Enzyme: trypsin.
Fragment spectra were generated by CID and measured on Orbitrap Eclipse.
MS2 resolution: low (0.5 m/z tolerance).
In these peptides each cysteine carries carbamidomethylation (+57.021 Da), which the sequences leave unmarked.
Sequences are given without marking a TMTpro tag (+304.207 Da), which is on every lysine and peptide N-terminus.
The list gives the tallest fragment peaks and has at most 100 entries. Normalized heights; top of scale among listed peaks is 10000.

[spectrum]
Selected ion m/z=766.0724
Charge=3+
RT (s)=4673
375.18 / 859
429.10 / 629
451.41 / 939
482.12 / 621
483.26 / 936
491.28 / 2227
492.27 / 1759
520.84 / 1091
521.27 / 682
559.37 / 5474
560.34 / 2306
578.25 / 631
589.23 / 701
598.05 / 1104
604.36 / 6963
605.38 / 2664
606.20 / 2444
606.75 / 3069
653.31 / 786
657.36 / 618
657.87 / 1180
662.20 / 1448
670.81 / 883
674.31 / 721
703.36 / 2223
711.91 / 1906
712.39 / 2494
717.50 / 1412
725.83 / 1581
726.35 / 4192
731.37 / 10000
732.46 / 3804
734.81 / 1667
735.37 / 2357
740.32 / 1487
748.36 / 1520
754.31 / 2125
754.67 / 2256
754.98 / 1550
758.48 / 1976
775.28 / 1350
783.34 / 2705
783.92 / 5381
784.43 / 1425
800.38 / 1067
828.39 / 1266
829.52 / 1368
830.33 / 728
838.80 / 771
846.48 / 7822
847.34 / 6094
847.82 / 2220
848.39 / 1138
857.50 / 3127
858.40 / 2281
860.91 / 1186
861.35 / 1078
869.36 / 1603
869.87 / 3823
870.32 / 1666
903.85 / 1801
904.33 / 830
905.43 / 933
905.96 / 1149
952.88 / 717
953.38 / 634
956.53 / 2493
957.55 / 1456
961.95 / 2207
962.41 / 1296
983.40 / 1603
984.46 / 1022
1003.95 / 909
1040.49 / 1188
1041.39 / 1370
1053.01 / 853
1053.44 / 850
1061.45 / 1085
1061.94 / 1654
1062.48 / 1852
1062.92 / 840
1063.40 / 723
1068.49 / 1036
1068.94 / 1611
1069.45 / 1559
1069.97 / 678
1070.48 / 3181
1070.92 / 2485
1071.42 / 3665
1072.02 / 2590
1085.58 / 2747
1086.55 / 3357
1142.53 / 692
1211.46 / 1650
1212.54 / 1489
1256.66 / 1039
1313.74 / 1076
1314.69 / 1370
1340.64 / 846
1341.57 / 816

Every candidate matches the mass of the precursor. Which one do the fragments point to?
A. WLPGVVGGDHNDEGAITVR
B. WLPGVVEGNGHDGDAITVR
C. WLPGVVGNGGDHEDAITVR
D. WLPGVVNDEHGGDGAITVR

It is B, WLPGVVEGNGHDGDAITVR.

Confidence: 0.99
Assignments: 375.18 is y3; 559.37 is y5; 674.31 is y6; 731.37 is y7; 846.48 is y8; 983.40 is y9; 1040.49 is y10; 520.84 is y10^2; 578.25 is y11^2; 606.75 is y12^2; 1340.64 is y13; 670.81 is y13^2; 491.28 is b1; 604.36 is b2; 758.48 is b4; 857.50 is b5; 956.53 is b6; 1085.58 is b7; 1142.53 is b8; 1256.66 is b9; 1313.74 is b10; 726.35 is b11^2; 783.34 is b12^2; 869.87 is b14^2; 905.43 is b15^2; 961.95 is b16^2; 1061.45 is b18^2; 828.39 is y8-H2O; 560.34 is y5 13C; 605.38 is b2 13C; 732.46 is y7 13C; 957.55 is b6 13C; 984.46 is y9 13C; 1341.57 is y13 13C